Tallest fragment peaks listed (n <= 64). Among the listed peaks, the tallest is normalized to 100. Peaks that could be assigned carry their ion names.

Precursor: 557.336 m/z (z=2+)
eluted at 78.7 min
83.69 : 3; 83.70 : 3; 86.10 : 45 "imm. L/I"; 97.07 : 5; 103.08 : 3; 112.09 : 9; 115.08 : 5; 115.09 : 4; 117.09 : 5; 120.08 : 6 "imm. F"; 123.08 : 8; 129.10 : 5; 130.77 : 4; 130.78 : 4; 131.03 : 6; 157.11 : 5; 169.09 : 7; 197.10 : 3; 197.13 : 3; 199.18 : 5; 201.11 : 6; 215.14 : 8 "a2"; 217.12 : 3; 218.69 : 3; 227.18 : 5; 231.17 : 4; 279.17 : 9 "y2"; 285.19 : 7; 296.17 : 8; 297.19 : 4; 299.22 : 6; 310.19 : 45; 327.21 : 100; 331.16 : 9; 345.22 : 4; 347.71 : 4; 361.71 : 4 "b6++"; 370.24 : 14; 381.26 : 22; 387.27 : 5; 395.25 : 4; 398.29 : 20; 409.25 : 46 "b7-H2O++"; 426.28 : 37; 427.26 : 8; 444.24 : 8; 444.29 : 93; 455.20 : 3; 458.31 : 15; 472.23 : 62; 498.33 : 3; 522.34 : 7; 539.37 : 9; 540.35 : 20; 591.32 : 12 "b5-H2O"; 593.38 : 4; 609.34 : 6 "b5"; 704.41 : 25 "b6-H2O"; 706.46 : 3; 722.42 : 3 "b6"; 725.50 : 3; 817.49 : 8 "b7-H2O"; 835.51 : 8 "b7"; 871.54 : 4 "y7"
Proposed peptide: EIKTHILLF [fairly high, 90%]
Molecular formula: C54H88N12O13
Matched intensity: 23%
Cleavages seen: 4 of 8
Organism: Homo sapiens
Neutral mass: 1112.657 Da

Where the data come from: The sample material stems from Homo sapiens. Conditions of this sample: material: lung tumor tissue; clinical group: non-small cell lung carcinoma; extract: MHC class I immunoprecipitation (W6/32), eluted peptides. No protease step here; the peptides were measured undigested. Mass spectrometer: orbitrap.